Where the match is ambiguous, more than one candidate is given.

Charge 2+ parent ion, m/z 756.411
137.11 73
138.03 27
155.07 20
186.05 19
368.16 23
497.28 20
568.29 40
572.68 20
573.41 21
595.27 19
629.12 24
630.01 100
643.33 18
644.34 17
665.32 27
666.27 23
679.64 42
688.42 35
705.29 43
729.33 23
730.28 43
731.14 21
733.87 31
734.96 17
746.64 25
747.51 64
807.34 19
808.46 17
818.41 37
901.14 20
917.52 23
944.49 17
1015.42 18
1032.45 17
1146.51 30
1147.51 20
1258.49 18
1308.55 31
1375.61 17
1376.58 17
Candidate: K[Label:13C(6)15N(2)]TQNDVLHAENVK[Label:13C(6)15N(2)] (0.99)
Calculated mass: 1510.8075 Da; Matched intensity: 64%; Bonds covered: 11 of 12; Protein: Radixin (RDX, P35241); Protein positions: 544-556; Neutral mass: 1510.807 Da
Peak labels:
137.11	y_1-H2O+
155.07	y_1+
368.16	y_3+
497.28	y_4+
568.29	y_5+
572.68	b_10++
595.27	b_5+
630.01	b_11++
679.64	b_12++ or y_12-H2O++
688.42	y_12++
705.29	y_6+
747.51	parent-H2O++
807.34	b_7+
818.41	y_7+
917.52	y_8+
944.49	b_8+
1015.42	b_9+
1032.45	y_9+
1146.51	y_10+
1147.51	y_10+ iso1
1258.49	b_11+
1375.61	y_12+
1376.58	y_12+ iso1

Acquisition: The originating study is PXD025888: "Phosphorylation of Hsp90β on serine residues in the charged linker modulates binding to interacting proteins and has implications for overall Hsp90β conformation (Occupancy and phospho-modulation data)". Material from Homo sapiens was analysed. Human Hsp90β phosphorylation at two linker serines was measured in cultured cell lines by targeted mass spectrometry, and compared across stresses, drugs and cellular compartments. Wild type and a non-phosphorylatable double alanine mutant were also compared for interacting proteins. Instrument of acquisition: Orbitrap Fusion. Fragment masses are of low resolution, good to about 0.5 m/z.